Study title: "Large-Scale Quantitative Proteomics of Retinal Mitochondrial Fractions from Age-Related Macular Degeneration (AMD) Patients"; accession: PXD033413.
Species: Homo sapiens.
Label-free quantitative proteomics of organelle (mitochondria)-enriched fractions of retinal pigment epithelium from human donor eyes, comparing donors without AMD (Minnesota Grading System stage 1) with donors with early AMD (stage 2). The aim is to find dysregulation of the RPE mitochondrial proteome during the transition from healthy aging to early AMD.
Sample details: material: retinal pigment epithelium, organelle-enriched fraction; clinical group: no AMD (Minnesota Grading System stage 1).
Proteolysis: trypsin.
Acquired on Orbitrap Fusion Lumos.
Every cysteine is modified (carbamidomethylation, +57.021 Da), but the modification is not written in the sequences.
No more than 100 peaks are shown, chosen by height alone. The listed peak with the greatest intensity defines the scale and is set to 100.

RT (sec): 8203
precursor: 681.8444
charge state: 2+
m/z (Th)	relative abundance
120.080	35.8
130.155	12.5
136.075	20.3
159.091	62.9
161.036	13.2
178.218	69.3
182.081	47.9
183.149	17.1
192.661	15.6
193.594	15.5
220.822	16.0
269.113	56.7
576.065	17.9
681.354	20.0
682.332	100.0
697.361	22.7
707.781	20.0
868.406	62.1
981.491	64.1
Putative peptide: HFPSVNWLISY
Match probability: 0.70
Neutral mass: 1361.674 Da
Peaks accounted for: 981.49 b8, 159.09 imm W, 868.41 b7, 269.11 y2, 182.08 y1, 120.08 imm F, 136.08 imm Y